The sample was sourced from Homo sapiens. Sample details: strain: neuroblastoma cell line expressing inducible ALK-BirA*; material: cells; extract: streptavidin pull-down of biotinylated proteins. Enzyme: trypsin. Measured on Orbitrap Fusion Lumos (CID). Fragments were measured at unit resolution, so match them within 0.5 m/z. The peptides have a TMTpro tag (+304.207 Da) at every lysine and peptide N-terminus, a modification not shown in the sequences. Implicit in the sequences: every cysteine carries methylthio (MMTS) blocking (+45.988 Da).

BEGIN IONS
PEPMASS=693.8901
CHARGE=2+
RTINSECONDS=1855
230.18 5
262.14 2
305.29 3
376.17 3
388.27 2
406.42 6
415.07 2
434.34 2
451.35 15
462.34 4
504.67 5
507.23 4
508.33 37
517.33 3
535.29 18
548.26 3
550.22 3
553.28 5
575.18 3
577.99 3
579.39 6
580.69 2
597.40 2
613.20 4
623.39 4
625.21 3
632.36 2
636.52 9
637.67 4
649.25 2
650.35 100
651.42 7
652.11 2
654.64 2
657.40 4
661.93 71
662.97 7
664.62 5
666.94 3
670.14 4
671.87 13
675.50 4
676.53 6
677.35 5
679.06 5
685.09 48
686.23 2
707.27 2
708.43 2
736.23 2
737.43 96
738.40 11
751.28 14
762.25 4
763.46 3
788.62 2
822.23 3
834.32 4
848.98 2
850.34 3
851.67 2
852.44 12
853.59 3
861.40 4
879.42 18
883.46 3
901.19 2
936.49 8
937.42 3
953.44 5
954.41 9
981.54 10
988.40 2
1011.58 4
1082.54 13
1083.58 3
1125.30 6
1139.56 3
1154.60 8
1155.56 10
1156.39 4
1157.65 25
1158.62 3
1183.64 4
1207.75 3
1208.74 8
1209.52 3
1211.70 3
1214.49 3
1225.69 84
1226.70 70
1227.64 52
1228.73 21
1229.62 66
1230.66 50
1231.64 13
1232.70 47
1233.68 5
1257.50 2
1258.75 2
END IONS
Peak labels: 451.35 is y1 +K; 508.33 is y2 +G; 636.52 is y3 +Q; 737.43 is y4 +T; 852.44 is y5 +D; 981.54 is y6 +E; 535.29 is b2 +TE; 650.35 is b3 +D; 751.28 is b4 +T; 879.42 is b5 +Q; 936.49 is b6 +G; 434.34 is y1-17; 517.33 is b2-18; 632.36 is b3-18; 861.40 is b5-18; 507.23 is a2; 685.09 is p-18^2+; 637.67 is y3 M+1; 651.42 is b3 M+1; 738.40 is y4 M+1; 853.59 is y5 M+1; 937.42 is b6 M+1
Proposed peptide: TEDTQGK
Reliability: secure
Modified residues: only the fixed ones | Elemental formula: C46[13C]14H101N11[15N]4O21 | Share of listed intensity explained: 36% | Cleavages seen: 6 of 6 | From protein: Kinase D-interacting substrate of 220 kDa (KIDINS220, Q9ULH0) | Taxon: Homo sapiens | Measured neutral mass: 1385.766 Da